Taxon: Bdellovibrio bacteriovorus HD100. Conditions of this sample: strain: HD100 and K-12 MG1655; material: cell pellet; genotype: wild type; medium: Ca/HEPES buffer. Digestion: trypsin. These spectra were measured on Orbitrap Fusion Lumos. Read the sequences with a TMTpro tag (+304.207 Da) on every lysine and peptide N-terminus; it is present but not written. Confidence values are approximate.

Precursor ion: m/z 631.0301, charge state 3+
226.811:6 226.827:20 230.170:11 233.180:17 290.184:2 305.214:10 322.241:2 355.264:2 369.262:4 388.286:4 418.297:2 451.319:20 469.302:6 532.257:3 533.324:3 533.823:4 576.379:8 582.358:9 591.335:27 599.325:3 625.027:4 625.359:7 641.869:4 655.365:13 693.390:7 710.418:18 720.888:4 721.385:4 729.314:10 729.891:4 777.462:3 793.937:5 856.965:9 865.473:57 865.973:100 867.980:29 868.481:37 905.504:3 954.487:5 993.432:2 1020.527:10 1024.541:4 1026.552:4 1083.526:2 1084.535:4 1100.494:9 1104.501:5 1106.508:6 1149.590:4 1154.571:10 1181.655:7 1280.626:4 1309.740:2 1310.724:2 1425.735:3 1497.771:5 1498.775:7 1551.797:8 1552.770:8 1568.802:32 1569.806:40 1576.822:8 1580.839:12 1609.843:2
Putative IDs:
- KAEEDQMK | 0.99
Modified residues: only the fixed ones; Theoretical neutral mass: 1890.0702 Da; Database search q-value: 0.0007; From protein: Methyl-accepting chemotaxis protein (mcpA, Q6MJE7); Residues: 413-420; Measured neutral mass: 1890.068 Da
Peak assignments:
305.21 whole tag
369.26 b(1)++
451.32 y(1)
469.30 b(3)++
533.82 b(4)++
582.36 y(2)
591.34 b(5)++
625.03 p-H2O+++
625.36 p-NH3+++
655.37 b(6)++
693.39 y(3)-NH3
710.42 y(3)
720.89 b(7)++
721.39 b(7)++ 13C
954.49 y(5)
1083.53 y(6)
1154.57 y(7)
1181.66 b(5)